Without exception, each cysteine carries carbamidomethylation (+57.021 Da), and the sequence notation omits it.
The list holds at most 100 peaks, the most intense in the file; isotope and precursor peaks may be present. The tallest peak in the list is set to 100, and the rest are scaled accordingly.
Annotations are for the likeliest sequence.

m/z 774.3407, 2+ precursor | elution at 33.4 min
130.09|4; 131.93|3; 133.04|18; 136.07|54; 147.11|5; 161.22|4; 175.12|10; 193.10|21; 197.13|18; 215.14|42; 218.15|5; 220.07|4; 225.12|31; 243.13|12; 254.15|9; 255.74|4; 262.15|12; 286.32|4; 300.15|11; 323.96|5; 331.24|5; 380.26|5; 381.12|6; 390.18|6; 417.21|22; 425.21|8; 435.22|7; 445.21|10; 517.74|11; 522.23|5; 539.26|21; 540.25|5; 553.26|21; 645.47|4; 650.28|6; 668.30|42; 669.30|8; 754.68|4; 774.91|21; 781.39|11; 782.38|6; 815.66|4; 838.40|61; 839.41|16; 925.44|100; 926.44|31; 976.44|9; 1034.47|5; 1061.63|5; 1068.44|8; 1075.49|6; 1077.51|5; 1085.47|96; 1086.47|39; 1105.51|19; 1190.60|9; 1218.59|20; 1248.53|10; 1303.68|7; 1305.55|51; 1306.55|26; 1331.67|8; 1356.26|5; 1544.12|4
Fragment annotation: 175.12: y1 | 262.15: y2 | 425.21: y3 | 539.26: y4 | 668.30: y5 | 781.39: y6 | 838.40: y7 | 925.44: y8 | 1085.47: y9 | 1248.53: y10 | 1305.55: y11 | 243.13: b2 | 300.15: b3 | 522.23: y4-NH3 | 650.28: y5-H2O | 1068.44: y9-NH3 | 225.12: b2-H2O | 445.21: b4-H2O | 215.14: a2 | 381.12: internal-GYC | 133.04: immonium C(cam) | 136.07: immonium Y | 540.25: y4 13C | 669.30: y5 13C | 782.38: y6 13C | 839.41: y7 13C | 926.44: y8 13C | 1086.47: y9 13C | 1306.55: y11 13C
Suggested sequence: ELGYCSGIENYSR, very strong
Modified residues: only the fixed ones | Formula: C65H98N18O24S | Theoretical neutral mass: 1546.6722 Da | Backbone bonds with an ion: 11 of 12 | Organism: Flavobacterium johnsoniae | Precursor neutral mass: 1546.667 Da | Order taken from the database: E1-L2
Apparently also in the isolation window: AMRPSETFNAIIAK, charge 2, m/z 774.91; its peaks: 147.11: y1 | 218.15: y2 | 331.24: y3 | 1034.47: b9 | 1105.51: b10 | 1218.59: b11 | 1331.67: b12

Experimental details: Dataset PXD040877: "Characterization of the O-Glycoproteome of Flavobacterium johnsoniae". The sample comes from Flavobacterium johnsoniae UW101. Recorded for this sample: strain: UW101; extract: SDS-PAGE gel bands, trypsin digest. Proteins were cut into peptides with trypsin. Tandem mass spectra were obtained on Orbitrap Fusion Lumos.